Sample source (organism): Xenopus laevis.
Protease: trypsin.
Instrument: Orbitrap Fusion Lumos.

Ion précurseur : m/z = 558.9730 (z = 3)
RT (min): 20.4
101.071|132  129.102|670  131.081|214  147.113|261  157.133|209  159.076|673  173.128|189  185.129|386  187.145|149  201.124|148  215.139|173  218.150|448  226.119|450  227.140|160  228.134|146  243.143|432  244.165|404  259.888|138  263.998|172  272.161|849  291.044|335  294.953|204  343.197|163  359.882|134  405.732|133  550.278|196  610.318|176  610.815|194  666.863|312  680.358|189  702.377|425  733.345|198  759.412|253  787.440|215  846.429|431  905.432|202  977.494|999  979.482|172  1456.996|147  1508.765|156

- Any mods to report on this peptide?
  No.

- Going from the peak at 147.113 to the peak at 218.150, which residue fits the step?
  The distance between the peaks is 71.037, which fits the residue mass of alanine (A), 71.037.

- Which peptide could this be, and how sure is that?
  TGLAINKPAEFTVDAK
Match probability: 99%

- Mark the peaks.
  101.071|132 [unknown]  129.102|670 [y1-18]  131.081|214 [a2]  147.113|261 [y1]  157.133|209 [int(LA-28)]  159.076|673 [b2]  173.128|189 [unknown]  185.129|386 [int(LA)]  187.145|149 [unknown]  201.124|148 [y2-17]  215.139|173 [unknown]  218.150|448 [y2]  226.119|450 [unknown]  227.140|160 [unknown]  228.134|146 [int(IN)]  243.143|432 [int(NK)]  244.165|404 [a3]  259.888|138 [unknown]  263.998|172 [unknown]  272.161|849 [b3]  291.044|335 [unknown]  294.953|204 [unknown]  343.197|163 [b4]  359.882|134 [unknown]  405.732|133 [unknown]  550.278|196 [unknown]  610.318|176 [y11^2+]  610.815|194 [y11^2+ iso1]  666.863|312 [y12^2+]  680.358|189 [y6]  702.377|425 [y13^2+]  733.345|198 [unknown]  759.412|253 [unknown]  787.440|215 [y15^2+]  846.429|431 [unknown]  905.432|202 [unknown]  977.494|999 [y9]  979.482|172 [unknown]  1456.996|147 [unknown]  1508.765|156 [unknown]

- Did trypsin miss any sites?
  No site was missed.

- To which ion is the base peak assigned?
  m/z 977.494 is due to y9, that is, the last 9 residues (PAEFTVDAK), charge 1+.

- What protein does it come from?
  Filamin-A isoform X1 (LOC108699999, A0A8J1LP05), residues 684 to 699; it is shared, with other genes numbering 2.